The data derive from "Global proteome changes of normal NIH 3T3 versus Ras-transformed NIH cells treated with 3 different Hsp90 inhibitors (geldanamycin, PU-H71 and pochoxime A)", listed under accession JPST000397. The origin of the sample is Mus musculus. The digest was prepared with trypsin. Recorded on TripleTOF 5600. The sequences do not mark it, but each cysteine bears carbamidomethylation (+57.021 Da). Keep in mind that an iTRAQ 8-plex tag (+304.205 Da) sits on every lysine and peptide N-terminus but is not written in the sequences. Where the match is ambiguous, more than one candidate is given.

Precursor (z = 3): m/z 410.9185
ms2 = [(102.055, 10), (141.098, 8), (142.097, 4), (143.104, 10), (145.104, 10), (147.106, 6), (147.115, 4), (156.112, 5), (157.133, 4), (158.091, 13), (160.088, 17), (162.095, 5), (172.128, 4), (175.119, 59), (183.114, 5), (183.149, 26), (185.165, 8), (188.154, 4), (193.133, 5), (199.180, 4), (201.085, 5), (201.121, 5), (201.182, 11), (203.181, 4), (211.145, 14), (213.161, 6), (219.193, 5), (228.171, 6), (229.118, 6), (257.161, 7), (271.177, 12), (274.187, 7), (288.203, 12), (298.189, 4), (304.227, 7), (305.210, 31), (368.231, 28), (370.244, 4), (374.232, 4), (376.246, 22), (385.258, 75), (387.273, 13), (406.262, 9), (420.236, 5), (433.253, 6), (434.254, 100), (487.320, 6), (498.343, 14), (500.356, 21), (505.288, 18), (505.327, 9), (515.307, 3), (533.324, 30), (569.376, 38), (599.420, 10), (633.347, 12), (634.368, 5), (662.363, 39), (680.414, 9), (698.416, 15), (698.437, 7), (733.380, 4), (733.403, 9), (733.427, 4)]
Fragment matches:
- y(1), 175.12
- y(2), 288.20
- y(3), 385.26
- y(3)^2, 193.13
- y(4), 498.34
- y(5), 569.38
- y(6), 698.42
- b(1), 434.25
- b(2), 533.32
- b(3), 662.36
- b(4), 733.40
- y(1)-NH3, 158.09
- y(2)-NH3, 271.18
- y(3)-NH3, 368.23
- y(6)-H2O, 680.41
- b(2)-H2O, 515.31
- a(1), 406.26
- a(2), 505.33
- a(3), 634.37
- internal IP-CO, 183.15
- internal EA, 201.09
- internal VE-CO, 201.12
- internal IP, 211.15
- internal VE, 229.12
- immonium E, 102.06
Ranking: {"EVEAIPLR": "90%"}
Calculated monoisotopic mass: 1229.7286 Da
Bonds covered: 7 of 7
Source protein: Metalloreductase STEAP3 (Steap3, Q8CI59)
Protein's organism: Mus musculus